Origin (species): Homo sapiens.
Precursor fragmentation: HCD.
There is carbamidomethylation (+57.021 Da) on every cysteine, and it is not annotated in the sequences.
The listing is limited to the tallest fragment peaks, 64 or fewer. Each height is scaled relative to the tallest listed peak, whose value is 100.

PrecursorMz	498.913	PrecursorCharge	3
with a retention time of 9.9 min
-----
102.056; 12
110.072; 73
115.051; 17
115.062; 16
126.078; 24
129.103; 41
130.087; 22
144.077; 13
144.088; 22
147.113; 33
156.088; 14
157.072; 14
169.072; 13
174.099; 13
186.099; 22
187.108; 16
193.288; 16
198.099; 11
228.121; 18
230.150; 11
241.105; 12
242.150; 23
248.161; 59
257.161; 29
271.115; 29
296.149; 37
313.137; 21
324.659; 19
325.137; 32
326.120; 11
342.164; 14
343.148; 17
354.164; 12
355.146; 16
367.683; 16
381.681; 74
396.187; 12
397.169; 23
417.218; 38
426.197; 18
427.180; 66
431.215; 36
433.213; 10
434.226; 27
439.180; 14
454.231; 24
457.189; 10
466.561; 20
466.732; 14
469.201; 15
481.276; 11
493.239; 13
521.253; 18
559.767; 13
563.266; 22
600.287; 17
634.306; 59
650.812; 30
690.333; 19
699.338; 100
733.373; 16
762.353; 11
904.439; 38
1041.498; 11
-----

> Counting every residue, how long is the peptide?
15 residues long.

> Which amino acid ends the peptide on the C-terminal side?
Lysine, written K.

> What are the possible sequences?
PPTSAHGNVAEGETK (very high)

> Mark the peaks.
m/z 147.113: y1
m/z 248.161: y2
m/z 434.226: y4
m/z 563.266: y5
m/z 634.306: y6
m/z 733.373: y7
m/z 904.439: y9
m/z 1041.498: y10
m/z 521.253: y10++
m/z 600.287: y12++
m/z 650.812: y13++
m/z 699.338: y14++
m/z 466.561: y14+++
m/z 454.231: b5
m/z 296.149: b6++
m/z 324.659: b7++
m/z 762.353: b8
m/z 381.681: b8++
m/z 431.215: b9++
m/z 466.732: b10++
m/z 559.767: b12++
m/z 129.103: y1-H2O
m/z 130.087: y1-NH3
m/z 230.150: y2-H2O
m/z 690.333: y14-H2O++
m/z 493.239: precursor-NH3+++
m/z 102.056: Imm-E
m/z 110.072: Imm-H